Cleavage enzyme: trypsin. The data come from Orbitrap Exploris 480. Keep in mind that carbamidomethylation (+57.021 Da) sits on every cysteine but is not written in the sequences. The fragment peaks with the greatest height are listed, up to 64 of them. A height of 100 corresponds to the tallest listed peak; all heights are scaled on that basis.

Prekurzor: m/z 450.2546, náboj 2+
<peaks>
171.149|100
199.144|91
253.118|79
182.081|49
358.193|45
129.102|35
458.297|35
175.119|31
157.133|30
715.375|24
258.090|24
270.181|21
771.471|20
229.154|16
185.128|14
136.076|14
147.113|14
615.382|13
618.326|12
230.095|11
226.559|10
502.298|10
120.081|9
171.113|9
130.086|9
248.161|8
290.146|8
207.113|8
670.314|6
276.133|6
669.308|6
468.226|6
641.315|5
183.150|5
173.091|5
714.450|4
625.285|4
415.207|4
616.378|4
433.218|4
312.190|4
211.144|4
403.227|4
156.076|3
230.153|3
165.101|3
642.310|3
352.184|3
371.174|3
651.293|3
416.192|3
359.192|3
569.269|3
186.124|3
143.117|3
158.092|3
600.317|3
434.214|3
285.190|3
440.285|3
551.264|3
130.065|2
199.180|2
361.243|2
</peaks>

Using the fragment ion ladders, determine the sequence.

At charge 2+, a precursor m/z of 450.2546 gives a neutral mass of 898.495 Da.

y series, read from the C-terminus, beginning at water plus a proton (19.018):
y1 147.113: +128.095 = K
y2 248.161: +101.048 = T
y3 361.243: +113.082 = L/I
y4 458.297: +97.054 = P
y5 618.326: +160.029 = C(+57.02)
y6 715.375: +97.049 = P
Taking the last y ion from MH+ leaves 184.13 = tentatively A + L/I, order unknown

That gives [184.13 Da]PCPLTK; these steps do not settle the rest. Each L may be isoleucine.

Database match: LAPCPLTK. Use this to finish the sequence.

Gap 184.13 -> LA (184.121)
The whole peptide comes to 898.495 Da, against 898.495 measured.

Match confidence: near certain
Ion assignments:
m/z 358.193: y6++
m/z 129.102: y1-H2O
m/z 458.297: y4
m/z 157.133: a2
m/z 715.375: y6
m/z 185.128: b2
m/z 147.113: y1
m/z 618.326: y5
m/z 130.086: y1-NH3
m/z 248.161: y2
m/z 468.226: internal-PCPL
m/z 312.190: internal-PLT
m/z 371.174: internal-CPL
m/z 600.317: y5-H2O
m/z 440.285: y4-H2O
m/z 361.243: y3
Probably mixed in: KGVIVLDR [z=2] - y1 175.119, b2 186.124, b3 285.190, y2 290.146, y3 403.227, y4 502.298, y5 615.382, y6 714.450, y7 771.471